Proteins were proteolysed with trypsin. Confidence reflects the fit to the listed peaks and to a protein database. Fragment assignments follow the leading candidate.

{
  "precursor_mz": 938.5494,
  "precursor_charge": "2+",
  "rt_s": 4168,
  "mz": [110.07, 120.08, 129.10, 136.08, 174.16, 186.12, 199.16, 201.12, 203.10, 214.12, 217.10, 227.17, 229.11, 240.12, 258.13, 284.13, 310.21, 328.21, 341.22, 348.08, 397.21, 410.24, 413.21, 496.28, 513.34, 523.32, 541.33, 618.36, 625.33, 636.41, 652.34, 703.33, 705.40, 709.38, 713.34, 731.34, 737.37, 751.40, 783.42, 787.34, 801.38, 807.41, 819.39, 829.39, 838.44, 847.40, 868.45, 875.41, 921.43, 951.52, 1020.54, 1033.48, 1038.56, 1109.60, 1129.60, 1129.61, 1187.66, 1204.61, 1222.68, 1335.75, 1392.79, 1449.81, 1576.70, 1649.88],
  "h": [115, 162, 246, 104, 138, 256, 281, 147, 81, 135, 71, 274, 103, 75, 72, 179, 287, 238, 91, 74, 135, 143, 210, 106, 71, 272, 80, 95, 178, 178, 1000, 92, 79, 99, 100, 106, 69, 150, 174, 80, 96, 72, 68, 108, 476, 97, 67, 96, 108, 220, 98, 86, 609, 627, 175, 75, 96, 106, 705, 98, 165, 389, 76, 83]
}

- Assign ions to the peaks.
  652.34 y6+; 1222.68 y12+; 1109.60 y11+; 1038.56 y10+; 838.44 y8+; 1449.81 y15+; 523.32 b6-H2O+; 951.52 y9+; 413.21 y3+; 636.41 b7-H2O+; 1392.79 y14+; 751.40 y7+; 201.12 internal TV; 214.12 internal VGG; 110.07 imm. H; 1020.54 y10-H2O+; 1335.75 y13+; 341.22 internal GGIL; 541.33 b6+; 513.34 a6+

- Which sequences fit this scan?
  LLTVGGILASISVPAAHEK (very high, 99%)

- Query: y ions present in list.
  y3, y6, y7, y8, y9, y10, y11, y12, y13, y14 and y15.

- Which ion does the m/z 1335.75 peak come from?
  At m/z 1335.75 the ion is y13+, which denotes the last 13 residues (ILASISVPAAHEK), charge 1+.

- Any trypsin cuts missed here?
  Zero missed sites.

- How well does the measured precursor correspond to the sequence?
  The theoretical m/z is 938.5488, which gives an error of +0.7 ppm.